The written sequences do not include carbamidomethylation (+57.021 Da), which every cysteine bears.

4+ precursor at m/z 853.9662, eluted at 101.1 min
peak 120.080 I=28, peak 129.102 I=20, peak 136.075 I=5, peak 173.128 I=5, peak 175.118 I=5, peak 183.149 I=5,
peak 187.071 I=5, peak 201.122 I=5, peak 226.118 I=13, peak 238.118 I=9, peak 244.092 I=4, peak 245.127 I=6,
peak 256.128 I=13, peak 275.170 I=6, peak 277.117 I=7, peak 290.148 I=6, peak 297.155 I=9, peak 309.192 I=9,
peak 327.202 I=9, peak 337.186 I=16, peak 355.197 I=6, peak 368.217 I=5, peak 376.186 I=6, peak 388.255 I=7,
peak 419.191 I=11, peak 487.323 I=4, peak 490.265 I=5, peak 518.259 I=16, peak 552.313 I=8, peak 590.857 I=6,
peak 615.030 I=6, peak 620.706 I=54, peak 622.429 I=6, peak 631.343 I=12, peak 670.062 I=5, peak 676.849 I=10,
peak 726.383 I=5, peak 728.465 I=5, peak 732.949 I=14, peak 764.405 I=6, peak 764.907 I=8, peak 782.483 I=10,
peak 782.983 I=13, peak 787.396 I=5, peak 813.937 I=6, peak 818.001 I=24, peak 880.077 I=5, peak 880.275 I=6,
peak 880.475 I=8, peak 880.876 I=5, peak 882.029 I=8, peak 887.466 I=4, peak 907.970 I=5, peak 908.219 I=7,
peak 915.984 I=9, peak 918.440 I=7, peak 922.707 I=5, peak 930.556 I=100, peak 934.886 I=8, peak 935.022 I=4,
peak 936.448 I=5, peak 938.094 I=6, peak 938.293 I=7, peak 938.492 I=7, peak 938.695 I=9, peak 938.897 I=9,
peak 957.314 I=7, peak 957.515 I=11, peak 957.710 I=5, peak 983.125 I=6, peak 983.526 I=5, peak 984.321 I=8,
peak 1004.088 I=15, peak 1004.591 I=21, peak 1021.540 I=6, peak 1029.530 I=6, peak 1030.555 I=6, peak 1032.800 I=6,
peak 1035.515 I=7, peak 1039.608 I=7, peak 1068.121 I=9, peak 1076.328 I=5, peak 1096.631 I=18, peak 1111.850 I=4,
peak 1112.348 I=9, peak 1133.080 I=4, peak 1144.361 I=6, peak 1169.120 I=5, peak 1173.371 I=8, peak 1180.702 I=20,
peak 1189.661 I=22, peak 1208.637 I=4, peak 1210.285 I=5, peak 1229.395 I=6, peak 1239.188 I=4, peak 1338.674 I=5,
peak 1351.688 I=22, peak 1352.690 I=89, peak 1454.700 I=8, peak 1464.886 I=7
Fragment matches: 275.170 y2, 388.255 y3, 487.323 y4, 728.465 y6, 1180.702 y10, 590.857 y10^2+, 1464.886 y13, 732.949 y13^2+, 782.483 y14^2+, 818.001 y15^2+, 882.029 y16^2+, 930.556 y17^2+, 620.706 y17^3+, 1004.088 y18^2+, 1039.608 y19^2+, 1068.121 y20^2+, 1096.631 y21^2+, 1189.661 y23^2+, 1239.188 y24^2+, 290.148 b3, 419.191 b4, 518.259 b5, 631.343 b6, 936.448 b9, 1035.515 b10, 129.102 y1-18, 787.396 b8-18, 918.440 b9-18, 490.265 a5, 173.128 int(LS-28), 187.071 int(GE), 201.122 int(LS), 226.118 int(PQ), 244.092 int(GEG), 245.127 int(FP), 277.117 int(FE), 297.155 int(PQA), 327.202 int(AVGV), 376.186 int(FEV), 552.313 int(PQAVGV), 120.080 imm. F, 782.983 y14^2+ iso1, 1004.591 y18^2+ iso1
Proposed peptides:
* AAFEVLSSMVGEGGAFPQAVGVKPQNLLQVLQK	99%
Modifications: none
Bond coverage: 20 of 32
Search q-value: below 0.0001
Protein match: Two pore channel protein 2 (TPCN2, Q8NHX9)
Organism: Homo sapiens
Neutral mass: 3411.836 Da
Stretches of unproven order: A1-F3, S7-M9, G11-E12, G21-K23, P24-L27, L28-Q29, Q32-K33

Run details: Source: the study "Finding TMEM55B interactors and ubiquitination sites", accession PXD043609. The sample is from Homo sapiens. Experimental condition: strain: U2OS; material: cells; genotype: overexpression of TMEM55B-GFP; extract: GFP immunoprecipitation, gel bands. Digested with trypsin. Acquisition details: instrument Orbitrap Fusion Lumos, fragmentation HCD.